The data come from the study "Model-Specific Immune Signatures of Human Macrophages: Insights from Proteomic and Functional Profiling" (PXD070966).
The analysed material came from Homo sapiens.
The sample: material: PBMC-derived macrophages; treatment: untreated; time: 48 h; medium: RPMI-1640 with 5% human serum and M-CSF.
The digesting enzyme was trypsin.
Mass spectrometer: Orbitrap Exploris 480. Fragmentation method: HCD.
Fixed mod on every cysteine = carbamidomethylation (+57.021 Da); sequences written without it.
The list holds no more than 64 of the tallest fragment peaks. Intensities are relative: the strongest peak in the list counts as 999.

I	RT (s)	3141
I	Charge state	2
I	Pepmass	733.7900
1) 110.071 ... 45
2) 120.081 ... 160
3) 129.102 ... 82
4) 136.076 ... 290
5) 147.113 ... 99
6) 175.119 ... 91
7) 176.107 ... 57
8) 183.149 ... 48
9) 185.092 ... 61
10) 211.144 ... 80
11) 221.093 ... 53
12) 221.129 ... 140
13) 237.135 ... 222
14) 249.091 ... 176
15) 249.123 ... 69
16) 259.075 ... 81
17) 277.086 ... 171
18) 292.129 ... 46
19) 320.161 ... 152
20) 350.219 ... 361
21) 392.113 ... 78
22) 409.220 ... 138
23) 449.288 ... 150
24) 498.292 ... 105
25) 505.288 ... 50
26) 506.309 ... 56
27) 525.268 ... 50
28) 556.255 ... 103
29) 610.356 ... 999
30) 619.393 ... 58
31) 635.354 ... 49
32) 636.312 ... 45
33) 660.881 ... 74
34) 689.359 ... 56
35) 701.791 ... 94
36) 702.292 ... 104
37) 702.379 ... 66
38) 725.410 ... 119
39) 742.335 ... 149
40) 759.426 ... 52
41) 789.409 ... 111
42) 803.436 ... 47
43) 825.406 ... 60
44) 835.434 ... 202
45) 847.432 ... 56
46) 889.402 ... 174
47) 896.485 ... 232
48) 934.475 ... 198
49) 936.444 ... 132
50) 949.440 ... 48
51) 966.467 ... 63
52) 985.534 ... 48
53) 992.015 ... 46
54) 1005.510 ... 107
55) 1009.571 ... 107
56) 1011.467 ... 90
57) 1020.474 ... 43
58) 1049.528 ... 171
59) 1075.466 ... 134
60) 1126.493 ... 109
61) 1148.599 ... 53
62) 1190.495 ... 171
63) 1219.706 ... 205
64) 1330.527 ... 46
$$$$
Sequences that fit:
1) M(ox)EDGEFWM(ox)SFR (prob. 99%)
Mods: oxidation on M1 and oxidation on M8
Formula: C64H87N15O21S2
Share of listed intensity explained: 27%
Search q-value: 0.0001
From protein: Calpain-1 catalytic subunit (CAPN1, P07384)
Protein positions: 329-339
Taxon: Homo sapiens
Measured neutral mass: 1465.565 Da
Ions assigned:
120.08 F immonium
175.12 y1
249.09 a2
259.08 b2-H2O
277.09 b2
392.11 b3
409.22 y3
556.26 y4
701.79 p-CH4SO++
702.29 p-CH4SO++ iso1
742.34 y5
825.41 y6-CH4SO
889.40 y6
1011.47 y8-CH4SO
1075.47 y8
1126.49 y9-CH4SO
1190.50 y9